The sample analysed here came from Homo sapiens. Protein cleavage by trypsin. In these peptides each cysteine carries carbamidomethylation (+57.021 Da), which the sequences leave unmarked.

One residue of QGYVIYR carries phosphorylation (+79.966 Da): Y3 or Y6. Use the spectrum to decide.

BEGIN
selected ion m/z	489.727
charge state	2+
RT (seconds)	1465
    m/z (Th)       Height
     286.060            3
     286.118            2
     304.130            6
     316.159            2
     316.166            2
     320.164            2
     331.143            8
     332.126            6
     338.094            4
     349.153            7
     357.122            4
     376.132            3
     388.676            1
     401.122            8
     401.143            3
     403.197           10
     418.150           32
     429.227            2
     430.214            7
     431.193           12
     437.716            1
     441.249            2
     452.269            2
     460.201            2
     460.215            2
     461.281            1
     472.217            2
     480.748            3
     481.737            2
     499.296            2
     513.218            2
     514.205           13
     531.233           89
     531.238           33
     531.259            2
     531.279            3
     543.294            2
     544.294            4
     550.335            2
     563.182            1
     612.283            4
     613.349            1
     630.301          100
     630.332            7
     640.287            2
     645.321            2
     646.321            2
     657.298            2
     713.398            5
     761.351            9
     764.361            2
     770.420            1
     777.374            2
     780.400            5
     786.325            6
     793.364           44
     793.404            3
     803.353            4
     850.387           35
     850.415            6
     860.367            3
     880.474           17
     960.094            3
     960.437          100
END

Answer: Y6 (QGYVIY(+79.97)R). Localization to Y6 is in line with y(2) at 418.150, y(3) at 531.233 and y(4) at 630.301; localization to Y3 is not.

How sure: 0.99
Assignments:
- 630.301: y(4)
- 531.233: y(3)
- 793.364: y(5)
- 850.387: y(6)
- 418.150: y(2)
- 514.205: y(3)-NH3
- 431.193: b(4)-NH3
- 331.143: b(3)-H2O
- 401.122: y(2)-NH3
- 430.214: b(4)-H2O
- 349.153: b(3)
- 332.126: b(3)-NH3
- 786.325: b(6)-H2O
- 357.122: int. IY(+79.97)
- 543.294: b(5)-H2O
- 320.164: int. GYV
- 388.676: y(5)-NH3(2+)